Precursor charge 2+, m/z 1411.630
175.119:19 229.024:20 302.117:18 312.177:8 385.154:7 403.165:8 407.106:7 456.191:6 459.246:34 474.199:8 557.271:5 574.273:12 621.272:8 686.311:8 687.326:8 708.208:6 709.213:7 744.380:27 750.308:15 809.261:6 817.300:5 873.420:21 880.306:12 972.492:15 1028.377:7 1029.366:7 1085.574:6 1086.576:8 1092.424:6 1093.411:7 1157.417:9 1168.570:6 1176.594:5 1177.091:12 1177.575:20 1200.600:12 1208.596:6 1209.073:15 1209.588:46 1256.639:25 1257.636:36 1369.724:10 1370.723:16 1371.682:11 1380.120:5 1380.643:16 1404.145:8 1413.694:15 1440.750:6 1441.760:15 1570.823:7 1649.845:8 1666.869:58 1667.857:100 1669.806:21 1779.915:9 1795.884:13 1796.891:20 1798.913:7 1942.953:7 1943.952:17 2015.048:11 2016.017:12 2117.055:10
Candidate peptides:
  MC(cam)DPGM(ox)TAFEPEALGNLVEGLDFHR (confidence 90%)
  M(ox)C(cam)DPGMTAFEPEALGNLVEGLDFHR (confidence 5%)
Protein: Calcium/calmodulin-dependent protein kinase type II subunit alpha (CAMK2A, Q9UQM7); Taxon: Homo sapiens; Observed mass: 2821.245 Da
Peak assignments, taking the likeliest candidate:
175.119 19 y1
229.024 20 n/a
302.117 18 int. PGM(ox)
312.177 8 y2
385.154 7 n/a
403.165 8 int. PGM(ox)T
407.106 7 b3
456.191 6 n/a
459.246 34 y3
474.199 8 int. PGM(ox)TA
557.271 5 n/a
574.273 12 y4
621.272 8 int. PGM(ox)TAF
686.311 8 n/a
687.326 8 n/a
708.208 6 b6
709.213 7 n/a
744.380 27 y6
750.308 15 n/a
809.261 6 b7
817.300 5 n/a
873.420 21 y7
880.306 12 b8
972.492 15 y8
1028.377 7 n/a
1029.366 7 n/a
1085.574 6 y9
1086.576 8 y9 isotope
1092.424 6 n/a
1093.411 7 n/a
1157.417 9 n/a
1168.570 6 n/a
1176.594 5 n/a
1177.091 12 n/a
1177.575 20 n/a
1200.600 12 n/a
1208.596 6 y22(2+)
1209.073 15 n/a
1209.588 46 n/a
1256.639 25 y11
1257.636 36 y11 isotope
1369.724 10 y12
1370.723 16 y12 isotope
1371.682 11 n/a
1380.120 5 n/a
1380.643 16 n/a
1404.145 8 n/a
1413.694 15 n/a
1440.750 6 y13
1441.760 15 n/a
1570.823 7 n/a
1649.845 8 y15-NH3
1666.869 58 y15
1667.857 100 n/a
1669.806 21 n/a
1779.915 9 n/a
1795.884 13 y16
1796.891 20 y16 isotope
1798.913 7 n/a
1942.953 7 y17
1943.952 17 n/a
2015.048 11 n/a
2016.017 12 n/a
2117.055 10 n/a

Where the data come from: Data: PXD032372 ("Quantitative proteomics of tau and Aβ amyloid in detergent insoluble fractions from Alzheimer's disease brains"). The sample originates from Homo sapiens. Peptides were generated by digestion with trypsin. The spectra come from Orbitrap Eclipse, and fragmentation was by HCD.